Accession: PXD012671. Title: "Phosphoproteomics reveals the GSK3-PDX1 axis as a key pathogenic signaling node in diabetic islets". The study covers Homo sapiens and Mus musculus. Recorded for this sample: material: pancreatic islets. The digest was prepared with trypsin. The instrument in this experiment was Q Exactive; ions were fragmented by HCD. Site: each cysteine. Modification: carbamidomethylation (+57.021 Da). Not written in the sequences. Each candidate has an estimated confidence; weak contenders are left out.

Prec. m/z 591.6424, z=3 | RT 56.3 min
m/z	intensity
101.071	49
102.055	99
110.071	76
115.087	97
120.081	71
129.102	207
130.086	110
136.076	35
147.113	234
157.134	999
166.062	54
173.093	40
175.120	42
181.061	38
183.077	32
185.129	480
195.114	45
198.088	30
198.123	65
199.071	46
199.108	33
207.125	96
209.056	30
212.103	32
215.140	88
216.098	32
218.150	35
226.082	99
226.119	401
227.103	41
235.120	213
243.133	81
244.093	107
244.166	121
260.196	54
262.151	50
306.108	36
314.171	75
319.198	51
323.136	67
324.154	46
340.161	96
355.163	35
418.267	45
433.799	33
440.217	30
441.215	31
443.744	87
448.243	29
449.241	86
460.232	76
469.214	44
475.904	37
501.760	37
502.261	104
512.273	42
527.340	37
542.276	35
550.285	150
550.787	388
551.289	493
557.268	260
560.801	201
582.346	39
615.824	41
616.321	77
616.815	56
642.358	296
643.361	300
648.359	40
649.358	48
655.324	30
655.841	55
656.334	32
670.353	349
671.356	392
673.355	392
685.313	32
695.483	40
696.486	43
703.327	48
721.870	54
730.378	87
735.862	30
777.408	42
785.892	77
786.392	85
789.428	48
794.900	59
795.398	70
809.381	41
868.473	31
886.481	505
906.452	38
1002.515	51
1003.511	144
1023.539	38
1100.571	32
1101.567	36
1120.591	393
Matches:
1. ALENPQPHPGWQGTLK [0.99]
Calculated monoisotopic mass: 1771.9006 Da
Explained intensity: 44%
Cleavages seen: 10 of 15
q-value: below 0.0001
Protein match: Bile salt-activated lipase (CEL, P19835)
Protein positions: 61-76
Precursor neutral mass: 1771.905 Da
Order not fixed by the main ion series: A1-L2, P5-Q6, G10-Q12, G13-T14
Matched peaks: imm Q at 101.071; imm E at 102.055; imm H at 110.071; y1-H2O at 129.102; y1-NH3 at 130.086; y1 at 147.113; a2 at 157.134; b2 at 185.129; y2 at 260.196; b3 at 314.171; internal-NPQ at 340.161; y4 at 418.267; y8++ at 443.744; internal-PQPH at 460.232; y9++ at 512.273; y10++ at 560.801; y11-H2O++ at 615.824; y11-NH3++ at 616.321; y12++ at 673.355; y13-NH3++ at 721.870; y13++ at 730.378; y14-H2O++ at 785.892; y14-NH3++ at 786.392; y7 at 789.428; y14++ at 794.900; y14++ isotope at 795.398; y8-H2O at 868.473; y8 at 886.481; y9 at 1023.539; y10 at 1120.591
Apparently also in the isolation window: DREVGIPPEQSLETAK, 3+, precursor 590.31. Ions: y2 at 218.150; y3 at 319.198; y4 at 448.243; b5 at 557.268; y6 at 648.359; b6 at 670.353; y9 at 1002.515